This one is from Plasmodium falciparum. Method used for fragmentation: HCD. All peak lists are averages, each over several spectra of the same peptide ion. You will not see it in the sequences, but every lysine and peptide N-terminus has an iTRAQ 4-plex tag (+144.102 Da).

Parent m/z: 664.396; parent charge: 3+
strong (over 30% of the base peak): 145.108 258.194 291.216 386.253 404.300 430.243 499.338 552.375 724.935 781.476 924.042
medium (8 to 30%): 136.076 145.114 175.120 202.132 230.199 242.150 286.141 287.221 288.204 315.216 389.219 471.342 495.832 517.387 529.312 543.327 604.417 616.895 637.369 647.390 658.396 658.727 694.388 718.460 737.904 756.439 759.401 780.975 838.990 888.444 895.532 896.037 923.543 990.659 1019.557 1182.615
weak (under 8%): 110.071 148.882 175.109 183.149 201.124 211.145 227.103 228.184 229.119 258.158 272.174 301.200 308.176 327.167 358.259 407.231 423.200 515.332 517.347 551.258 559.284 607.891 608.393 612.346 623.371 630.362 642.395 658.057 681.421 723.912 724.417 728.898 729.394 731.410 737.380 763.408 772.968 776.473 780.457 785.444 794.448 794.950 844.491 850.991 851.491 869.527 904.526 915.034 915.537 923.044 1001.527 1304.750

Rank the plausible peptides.
1. GLDISEEIKNSLLK (almost certain, 99%)

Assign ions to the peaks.
291.216 y(1), 404.300 y(2), 517.387 y(3), 604.417 y(4), 718.460 y(5), 990.659 y(6), 495.832 y(6)++, 552.375 y(7)++, 616.895 y(8)++, 681.421 y(9)++, 724.935 y(10)++, 781.476 y(11)++, 838.990 y(12)++, 895.532 y(13)++, 202.132 b(1), 315.216 b(2), 430.243 b(3), 543.327 b(4), 630.362 b(5), 759.401 b(6), 888.444 b(7), 1001.527 b(8), 637.369 b(9)++, 694.388 b(10)++, 737.904 b(11)++, 794.448 b(12)++, 850.991 b(13)++, 607.891 y(8)-H2O++, 772.968 y(11)-NH3++, 612.346 b(5)-H2O, 728.898 b(11)-H2O++, 729.394 b(11)-NH3++, 785.444 b(12)-H2O++, 287.221 a(2), 515.332 a(4), 731.410 a(6), 658.396 precursor-H2O+++, 658.727 precursor-NH3+++, 201.124 IS internal, 229.119 LD internal, 145.108 intact tag, 608.393 y(8)-H2O++ 13C, 794.950 b(12)++ 13C, 851.491 b(13)++ 13C, 896.037 y(13)++ 13C

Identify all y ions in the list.
y1, y2, y3, y4, y5, y6, y7, y8, y9, y10, y11, y12 and y13.